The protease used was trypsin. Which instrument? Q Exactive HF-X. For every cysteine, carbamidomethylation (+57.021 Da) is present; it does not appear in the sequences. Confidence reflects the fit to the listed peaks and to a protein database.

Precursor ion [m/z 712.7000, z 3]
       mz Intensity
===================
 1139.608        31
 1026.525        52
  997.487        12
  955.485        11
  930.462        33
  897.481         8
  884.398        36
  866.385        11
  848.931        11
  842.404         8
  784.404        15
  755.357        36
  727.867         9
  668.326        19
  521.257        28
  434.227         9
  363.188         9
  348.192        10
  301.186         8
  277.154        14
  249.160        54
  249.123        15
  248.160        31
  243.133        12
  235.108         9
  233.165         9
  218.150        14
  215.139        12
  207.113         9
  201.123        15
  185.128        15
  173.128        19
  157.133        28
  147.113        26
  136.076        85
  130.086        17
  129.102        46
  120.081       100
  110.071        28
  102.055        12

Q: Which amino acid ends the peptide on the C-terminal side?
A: Lysine (K).

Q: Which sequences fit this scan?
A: ALFLDHSLELLESFSADTK
Posterior probability: 99%

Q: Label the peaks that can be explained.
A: {"120.08": "immonium F", "1026.53": "b9", "129.10": "y1-H2O", "884.40": "y8", "755.36": "y7", "1139.61": "b10", "248.16": "y2", "110.07": "immonium H", "521.26": "y5", "157.13": "a2", "147.11": "y1", "668.33": "y6", "173.13": "int SL-CO", "130.09": "y1-NH3", "185.13": "b2", "784.40": "b7", "201.12": "int SL", "102.06": "immonium E", "997.49": "y9", "215.14": "int LE-CO", "243.13": "int LE", "866.39": "y8-H2O", "207.11": "int SF-CO", "434.23": "y4", "363.19": "y3", "235.11": "int SF", "897.48": "b8"}

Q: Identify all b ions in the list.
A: b2, b7, b8, b9 and b10.

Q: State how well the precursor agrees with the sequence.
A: m/z calculated: 712.7002. Resulting error: -0.2 ppm.